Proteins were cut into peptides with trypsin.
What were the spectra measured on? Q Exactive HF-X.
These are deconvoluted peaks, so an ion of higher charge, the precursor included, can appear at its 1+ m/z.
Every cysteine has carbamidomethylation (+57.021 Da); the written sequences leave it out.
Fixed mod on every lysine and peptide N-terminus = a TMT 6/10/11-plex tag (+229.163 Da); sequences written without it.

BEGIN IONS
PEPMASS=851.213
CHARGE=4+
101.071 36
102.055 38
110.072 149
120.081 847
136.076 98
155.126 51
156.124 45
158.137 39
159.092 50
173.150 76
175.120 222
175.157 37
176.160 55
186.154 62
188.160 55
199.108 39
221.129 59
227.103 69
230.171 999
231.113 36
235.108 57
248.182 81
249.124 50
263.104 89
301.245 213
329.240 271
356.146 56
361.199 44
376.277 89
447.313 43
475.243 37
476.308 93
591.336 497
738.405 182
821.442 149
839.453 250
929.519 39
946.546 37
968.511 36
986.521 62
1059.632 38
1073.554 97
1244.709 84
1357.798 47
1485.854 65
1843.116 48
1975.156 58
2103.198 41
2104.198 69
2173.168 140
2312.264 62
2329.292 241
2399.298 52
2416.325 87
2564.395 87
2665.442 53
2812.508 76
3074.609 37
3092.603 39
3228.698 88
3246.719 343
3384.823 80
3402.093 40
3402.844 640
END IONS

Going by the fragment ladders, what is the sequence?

Precursor at m/z 851.213 and 4+, hence neutral mass 3400.823 Da.

y ions read from the C-terminal end; the starting point is water plus a proton (19.018):
y1 175.120: +156.102 = R
y2 361.199: +186.079 = W
y3 475.243: +114.044 = N
y5 946.546: +471.303 = a gap, perhaps K(+229.16) + N
y6 1059.632: +113.086 = L/I
y8 1244.709: +185.077 = a gap, perhaps A + N, or G + Q
y9 1357.798: +113.089 = L/I
y10 1485.854: +128.056 = Q
y11 1843.116: +357.262 = K(+229.16)
y13 2103.198: +260.082 = a gap, perhaps E + M
y15 2329.292: +226.094 = a gap, perhaps E + P
y16 2416.325: +87.033 = S
The whole peptide (MH+) lies 985.51 above the last y ion, matching a gap, left open

b ions, from the N-terminus, starting at a proton (1.007):
b1 329.240: +328.233 = V with the terminal +229.16
b2 476.308: +147.068 = F
b3 591.336: +115.028 = D
b4 738.405: +147.069 = F
b5 839.453: +101.048 = T
b6 986.521: +147.068 = F
b7 1073.554: +87.033 = S

What the steps support is VFDFTFS[gap 226.094][gap 260.082]KQL[gap 185.077]L[gap 471.303]NWR; they leave the rest open. Each L may be isoleucine.

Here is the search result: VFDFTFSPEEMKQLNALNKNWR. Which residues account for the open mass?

226.094 Da is PE, whose residues add up to 226.095.
260.082 Da is EM, whose residues add up to 260.083.
185.077 Da is NA, whose residues add up to 185.080.
471.303 Da is NK[TMT6plex], whose residues add up to 471.301.
Total: 3400.821 Da calculated, 3400.823 Da from the precursor.

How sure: confident
Peak labels:
230.171,whole tag
120.081,imm(F)
591.336,b3
329.240,b1
839.453,b5
2329.292,y15
175.120,y1
301.245,a1
738.405,b4
821.442,b5-H2O
1073.554,b7
476.308,b2
263.104,internal FD
2416.325,y16
1244.709,y8
2104.198,y13 M+1
227.103,internal PE
1485.854,y10
986.521,b6
2312.264,y15-NH3
221.129,internal FT-CO
235.108,internal FS
356.146,internal PEE
2399.298,y16-NH3
159.092,imm(W)
249.124,internal FT
1843.116,y11
1357.798,y9
361.199,y2
2103.198,y13
929.519,y5-NH3
199.108,internal PE-CO
102.055,imm(E)
1059.632,y6
475.243,y3
946.546,y5
101.071,imm(Q)
968.511,b6-H2O
231.113,internal FT-H2O